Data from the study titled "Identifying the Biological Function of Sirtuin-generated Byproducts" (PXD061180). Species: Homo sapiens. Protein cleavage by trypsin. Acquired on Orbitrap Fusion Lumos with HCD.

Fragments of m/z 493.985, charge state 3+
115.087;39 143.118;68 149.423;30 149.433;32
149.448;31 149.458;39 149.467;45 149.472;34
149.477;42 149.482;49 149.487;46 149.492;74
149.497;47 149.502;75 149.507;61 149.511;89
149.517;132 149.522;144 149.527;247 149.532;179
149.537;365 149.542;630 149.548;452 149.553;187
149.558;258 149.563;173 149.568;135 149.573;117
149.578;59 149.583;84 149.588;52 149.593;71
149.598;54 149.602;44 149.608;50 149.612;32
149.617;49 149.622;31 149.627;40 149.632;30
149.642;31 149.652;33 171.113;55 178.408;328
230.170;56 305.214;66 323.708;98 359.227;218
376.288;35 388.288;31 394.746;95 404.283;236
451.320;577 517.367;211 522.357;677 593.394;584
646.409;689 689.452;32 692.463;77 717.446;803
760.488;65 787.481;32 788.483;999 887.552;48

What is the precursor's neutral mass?
Subtract 1.00728 from the m/z and multiply the result by 3: 1478.933 Da.

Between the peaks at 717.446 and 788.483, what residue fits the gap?
The peaks are 71.037 apart, matching alanine (A) with residue mass 71.037.

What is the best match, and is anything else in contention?
- (tmtpro)-VLEAAVAAK(tmtpro)	99%

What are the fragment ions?
788.483  b5+
717.446  b4+
646.409  b3+
522.357  y2+
593.394  y3+
451.320  y1+
404.283  b1+
517.367  b2+
692.463  y4+
143.118  internal AV-CO
305.214  cleaved tag
760.488  a5+
171.113  internal AV
887.552  b6+
376.288  a1+
689.452  a4+

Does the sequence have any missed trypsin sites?
No, none.

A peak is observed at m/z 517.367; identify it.
The ion observed at m/z 517.367 is b2+. It represents the first 2 residues (VL), charge 1+.

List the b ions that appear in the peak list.
b1, b2, b3, b4, b5 and b6.